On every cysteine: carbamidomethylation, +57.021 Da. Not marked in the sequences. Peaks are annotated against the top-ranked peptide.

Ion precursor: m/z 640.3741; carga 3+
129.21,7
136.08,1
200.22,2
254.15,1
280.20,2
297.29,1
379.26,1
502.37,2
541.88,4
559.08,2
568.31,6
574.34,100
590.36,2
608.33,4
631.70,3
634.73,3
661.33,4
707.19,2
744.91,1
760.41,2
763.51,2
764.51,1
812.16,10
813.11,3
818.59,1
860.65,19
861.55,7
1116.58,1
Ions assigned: 590.36 -> y6; 661.33 -> y7 +A; 760.41 -> y8 +V; 1116.58 -> y12; 559.08 -> y12++; 707.19 -> y15++ +APK; 812.16 -> y17++ +PL; 541.88 -> y17+++; 860.65 -> y18++ +P; 574.34 -> y18+++; 200.22 -> b2 +AK; 297.29 -> b3 +P
Peptide matches:
  AKPPLAPKPGTTVASGVTAR (probable, 90%)
PTMs: none; Elemental formula: C85H147N25O25; Intensity explained: 76%; Bond coverage: 7 of 19; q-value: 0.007; Protein match: TBC1 domain family member 10B (Tbc1d10b, Q8BHL3); Residues: 151-170; Protein's organism: Mus musculus; Measured neutral mass: 1918.100 Da; Cleavage: one end was not made by the enzyme

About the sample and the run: In terms of species, the sample is from Mus musculus. Synaptic membranes from P15 brains; IP with anti-GluD1 or rabbit IgG cross-linked to protein G magnetic beads; on-bead trypsin/LysC digestion, C18 StageTip; nanoLC C18 50 cm, 100 min gradient; Orbitrap Fusion, HCD, ion trap MS/MS. Conditions of this sample: strain: Swiss; material: brain synaptic membrane fraction; time: postnatal day 15; extract: immunoprecipitation, on-bead tryptic digest. Peptides were produced with trypsin as the protease. MS/MS on Orbitrap Fusion Lumos, fragmentation by HCD. Fragment tolerance: 0.5 m/z.